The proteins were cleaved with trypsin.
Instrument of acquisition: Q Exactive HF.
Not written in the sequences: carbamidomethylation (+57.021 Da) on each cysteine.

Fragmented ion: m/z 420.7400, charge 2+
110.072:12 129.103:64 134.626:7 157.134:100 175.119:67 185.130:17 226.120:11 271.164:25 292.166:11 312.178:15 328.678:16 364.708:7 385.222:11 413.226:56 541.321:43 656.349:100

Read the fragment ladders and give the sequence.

The precursor at m/z 420.7400 with charge 2+ has a neutral mass of 839.465 Da.

From a start of water plus a proton (19.018), the y ions read from the C-terminal end:
y1 175.119: +156.101 = R
y2 312.178: +137.059 = H
y3 413.226: +101.048 = T
y4 541.321: +128.095 = K
y5 656.349: +115.028 = D
Spacing between the final y ion and MH+: 184.12 = possibly A + L/I

Result: <184.12>DKTHR, incomplete where a mass is shown.

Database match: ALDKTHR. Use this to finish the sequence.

184.12: AL, 184.121 by calculation
The whole peptide comes to 839.461 Da, against 839.465 measured.

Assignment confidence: 0.99
Fragment assignments: H immonium = 110.072 | a2 = 157.134 | y1 = 175.119 | b2 = 185.130 | y4^2 = 271.164 | y2 = 312.178 | y5^2 = 328.678 | y6^2 = 385.222 | y3 = 413.226 | y4 = 541.321 | y5 = 656.349